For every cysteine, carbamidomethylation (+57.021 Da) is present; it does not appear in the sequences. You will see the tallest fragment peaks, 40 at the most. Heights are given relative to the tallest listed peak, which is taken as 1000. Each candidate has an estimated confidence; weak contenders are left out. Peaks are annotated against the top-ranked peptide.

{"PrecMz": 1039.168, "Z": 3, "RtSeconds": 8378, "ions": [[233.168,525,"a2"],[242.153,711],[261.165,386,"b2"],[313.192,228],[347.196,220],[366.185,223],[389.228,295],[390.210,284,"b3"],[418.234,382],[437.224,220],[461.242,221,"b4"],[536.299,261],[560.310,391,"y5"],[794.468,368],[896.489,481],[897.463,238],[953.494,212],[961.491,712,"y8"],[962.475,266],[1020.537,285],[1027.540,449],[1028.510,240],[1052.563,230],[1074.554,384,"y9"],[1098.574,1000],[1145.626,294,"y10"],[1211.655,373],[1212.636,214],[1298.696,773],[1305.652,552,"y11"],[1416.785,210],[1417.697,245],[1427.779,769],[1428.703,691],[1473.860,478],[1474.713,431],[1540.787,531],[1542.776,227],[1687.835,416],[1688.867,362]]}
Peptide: FLEALGFSWHDTCFVCAICQINLEGK (fairly high)
Modified residues: only the fixed ones
Molecular formula: C140H207N35O40S3
Monoisotopic mass: 3114.4402 Da
Matched intensity: 24%
Cleavages seen: 8 of 25
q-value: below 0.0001
Source protein: PDZ and LIM domain protein 7 (PDLIM7, Q9NR12)
Protein positions: 413-438
Species: Homo sapiens
Probably co-isolated: AVAFFLESIAMHDIIAAEK, charge 2, m/z 1038.56; its peaks: b3 242.153, y3 347.196, y4 418.234, y9 1027.540, y10 1098.574, y11 1211.655, y12 1298.696

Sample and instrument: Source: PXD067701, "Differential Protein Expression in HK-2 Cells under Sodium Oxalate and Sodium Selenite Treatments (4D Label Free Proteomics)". Sample species: Homo sapiens. Sample conditions: strain: HK-2; material: cells. The peptides come from proteins digested with trypsin. Tandem mass spectra were obtained on Q Exactive by means of HCD fragmentation.